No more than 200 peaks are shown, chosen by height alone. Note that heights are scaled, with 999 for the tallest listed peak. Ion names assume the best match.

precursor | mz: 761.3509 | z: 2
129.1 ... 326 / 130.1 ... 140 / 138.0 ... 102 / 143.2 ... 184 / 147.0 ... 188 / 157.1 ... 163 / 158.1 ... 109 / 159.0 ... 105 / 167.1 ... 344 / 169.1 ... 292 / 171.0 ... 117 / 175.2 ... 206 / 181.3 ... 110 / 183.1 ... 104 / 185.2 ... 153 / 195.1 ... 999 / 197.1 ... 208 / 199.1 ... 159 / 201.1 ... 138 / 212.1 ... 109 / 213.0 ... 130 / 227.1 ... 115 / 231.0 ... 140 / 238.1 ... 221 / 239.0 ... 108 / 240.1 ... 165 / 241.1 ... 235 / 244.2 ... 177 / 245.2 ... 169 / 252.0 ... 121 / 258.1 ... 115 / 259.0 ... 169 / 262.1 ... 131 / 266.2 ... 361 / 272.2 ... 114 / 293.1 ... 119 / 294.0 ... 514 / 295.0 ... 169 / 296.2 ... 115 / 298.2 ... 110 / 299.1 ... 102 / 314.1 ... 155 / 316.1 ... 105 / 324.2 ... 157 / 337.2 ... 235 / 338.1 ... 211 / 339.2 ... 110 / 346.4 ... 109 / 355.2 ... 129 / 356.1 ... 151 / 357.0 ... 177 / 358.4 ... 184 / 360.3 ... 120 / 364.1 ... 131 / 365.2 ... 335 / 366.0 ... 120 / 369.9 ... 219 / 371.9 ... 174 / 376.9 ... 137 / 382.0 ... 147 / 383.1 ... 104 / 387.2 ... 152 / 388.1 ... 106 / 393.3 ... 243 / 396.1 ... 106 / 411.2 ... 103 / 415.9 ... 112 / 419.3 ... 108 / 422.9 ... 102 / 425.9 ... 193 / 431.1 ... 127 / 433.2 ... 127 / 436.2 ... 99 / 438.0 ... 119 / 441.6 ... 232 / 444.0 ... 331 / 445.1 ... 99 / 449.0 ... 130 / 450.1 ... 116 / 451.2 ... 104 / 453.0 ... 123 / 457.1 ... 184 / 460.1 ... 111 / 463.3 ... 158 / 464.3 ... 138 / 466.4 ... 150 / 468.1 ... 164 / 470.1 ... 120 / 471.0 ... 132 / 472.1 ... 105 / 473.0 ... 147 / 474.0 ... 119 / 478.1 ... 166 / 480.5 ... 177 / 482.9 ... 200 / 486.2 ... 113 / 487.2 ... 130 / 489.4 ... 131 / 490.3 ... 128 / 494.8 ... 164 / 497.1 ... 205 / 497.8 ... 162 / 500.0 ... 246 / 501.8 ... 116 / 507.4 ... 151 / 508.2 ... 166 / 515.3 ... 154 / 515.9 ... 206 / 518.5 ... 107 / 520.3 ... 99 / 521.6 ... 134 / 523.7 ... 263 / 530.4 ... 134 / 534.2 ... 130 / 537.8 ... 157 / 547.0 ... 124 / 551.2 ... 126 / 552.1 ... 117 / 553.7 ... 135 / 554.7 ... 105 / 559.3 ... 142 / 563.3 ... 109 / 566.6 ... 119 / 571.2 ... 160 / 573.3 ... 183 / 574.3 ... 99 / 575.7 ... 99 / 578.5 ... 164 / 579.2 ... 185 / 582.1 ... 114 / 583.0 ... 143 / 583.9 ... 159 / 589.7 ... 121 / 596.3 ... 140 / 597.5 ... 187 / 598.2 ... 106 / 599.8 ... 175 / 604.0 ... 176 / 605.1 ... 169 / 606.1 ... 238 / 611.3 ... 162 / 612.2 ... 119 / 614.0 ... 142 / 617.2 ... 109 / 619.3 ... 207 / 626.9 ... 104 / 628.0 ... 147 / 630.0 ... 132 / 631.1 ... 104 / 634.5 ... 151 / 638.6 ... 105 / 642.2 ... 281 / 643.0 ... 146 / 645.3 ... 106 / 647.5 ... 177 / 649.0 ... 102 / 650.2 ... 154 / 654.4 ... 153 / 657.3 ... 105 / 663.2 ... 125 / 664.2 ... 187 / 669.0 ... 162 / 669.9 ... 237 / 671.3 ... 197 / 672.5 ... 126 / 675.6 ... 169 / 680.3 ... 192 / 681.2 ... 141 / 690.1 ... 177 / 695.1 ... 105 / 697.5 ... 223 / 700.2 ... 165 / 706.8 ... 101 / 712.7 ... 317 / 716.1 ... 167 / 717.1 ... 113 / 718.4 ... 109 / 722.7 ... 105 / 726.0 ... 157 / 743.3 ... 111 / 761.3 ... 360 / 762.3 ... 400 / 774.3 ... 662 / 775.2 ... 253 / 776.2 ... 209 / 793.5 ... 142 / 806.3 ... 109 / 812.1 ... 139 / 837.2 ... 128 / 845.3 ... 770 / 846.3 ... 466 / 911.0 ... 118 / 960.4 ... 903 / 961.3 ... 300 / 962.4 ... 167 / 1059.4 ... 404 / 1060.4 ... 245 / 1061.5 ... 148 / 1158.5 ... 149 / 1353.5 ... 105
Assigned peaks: 262.1 -> y2 +SR; 478.1 -> y4 +ES; 606.1 -> y5 +Q; 774.3 -> y7 +PA; 845.3 -> y8 +A; 960.4 -> y9 +D; 1059.4 -> y10 +V; 1158.5 -> y11 +V; 364.1 -> b3 +VS(ph)P; 157.1 -> y1-18; 169.1 -> b2-98; 266.2 -> b3-98; 365.2 -> b4-98; 579.2 -> b6-98; 534.2 -> a5; 712.7 -> precursor-98^2+; 366.0 -> b4-98 iso1; 775.2 -> y7 iso1; 846.3 -> y8 iso1; 961.3 -> y9 iso1; 1060.4 -> y10 iso1
Top candidate: VS(ph)PVVDAPAQESSR (confidence 0.99)
Mods: phosphorylation on S2
Calculated monoisotopic mass: 1520.6872 Da
Explained intensity: 19%

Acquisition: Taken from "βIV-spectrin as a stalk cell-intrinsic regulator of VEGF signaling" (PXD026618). Sample species: Mus musculus. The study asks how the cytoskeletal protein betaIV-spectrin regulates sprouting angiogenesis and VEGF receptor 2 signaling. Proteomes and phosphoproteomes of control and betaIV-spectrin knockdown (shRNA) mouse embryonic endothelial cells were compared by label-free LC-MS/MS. The spectra were recorded on Orbitrap Fusion Lumos. Low-resolution MS/MS; allow 0.5 m/z on fragment masses.